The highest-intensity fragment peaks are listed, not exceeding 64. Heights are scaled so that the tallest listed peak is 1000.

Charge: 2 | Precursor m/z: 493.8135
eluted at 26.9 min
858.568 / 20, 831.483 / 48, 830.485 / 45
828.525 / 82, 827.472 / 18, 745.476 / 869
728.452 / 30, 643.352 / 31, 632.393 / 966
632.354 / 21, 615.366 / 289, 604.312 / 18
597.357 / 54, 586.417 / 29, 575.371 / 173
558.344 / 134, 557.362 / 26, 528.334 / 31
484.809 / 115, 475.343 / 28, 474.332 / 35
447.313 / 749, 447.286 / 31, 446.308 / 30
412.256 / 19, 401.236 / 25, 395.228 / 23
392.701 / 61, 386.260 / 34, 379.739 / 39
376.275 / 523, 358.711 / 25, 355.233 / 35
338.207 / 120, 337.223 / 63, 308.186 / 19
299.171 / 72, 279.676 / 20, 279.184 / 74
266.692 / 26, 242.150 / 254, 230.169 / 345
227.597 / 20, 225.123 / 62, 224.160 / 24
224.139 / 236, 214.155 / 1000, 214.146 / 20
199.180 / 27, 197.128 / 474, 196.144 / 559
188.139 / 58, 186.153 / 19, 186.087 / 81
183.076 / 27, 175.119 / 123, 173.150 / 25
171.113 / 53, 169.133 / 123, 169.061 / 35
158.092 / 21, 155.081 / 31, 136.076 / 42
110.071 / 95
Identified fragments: 158.092 = int(GQ-CO); 171.113 = int(LG); 186.087 = int(GQ); 214.155 = a2; 224.139 = b2-H2O; 225.123 = b2-NH3; 230.169 = whole tag; 242.150 = b2; 299.171 = int(LGQ); 308.186 = y4-NH3(2+); 337.223 = b3-H2O; 338.207 = b3-NH3; 355.233 = b3; 376.275 = y1; 395.228 = b4-NH3; 412.256 = b4; 447.313 = y2; 484.809 = precursor-H2O(2+); 557.362 = y3-H2O; 558.344 = y3-NH3; 575.371 = y3; 615.366 = y4-NH3; 632.393 = y4; 728.452 = y5-NH3; 745.476 = y5; 858.568 = y6
Match: QILGQAK(tmt)
Posterior probability: 0.99
Other possibilities: -
Elemental formula: C41[13C]4H80N11[15N]O12; Calculated mass: 985.6123 Da; Share of listed intensity explained: 72%; Bonds covered: 6 of 6; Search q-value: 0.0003; Protein: Cytochrome c oxidase subunit NDUFA4 (Ndufa4, Q62425); Protein positions: 4-10; Taxon: Mus musculus; Measured neutral mass: 985.612 Da

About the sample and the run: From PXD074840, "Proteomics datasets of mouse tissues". The sample under study is from Mus musculus. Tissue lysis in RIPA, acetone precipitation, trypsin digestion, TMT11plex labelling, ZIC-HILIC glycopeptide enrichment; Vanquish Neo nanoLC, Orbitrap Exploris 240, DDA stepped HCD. The sample: strain: C57BL/6N; sex: male and female mixed in TMT set. The sample was digested using trypsin. Precursors were fragmented using HCD; instrument: Orbitrap Exploris 240.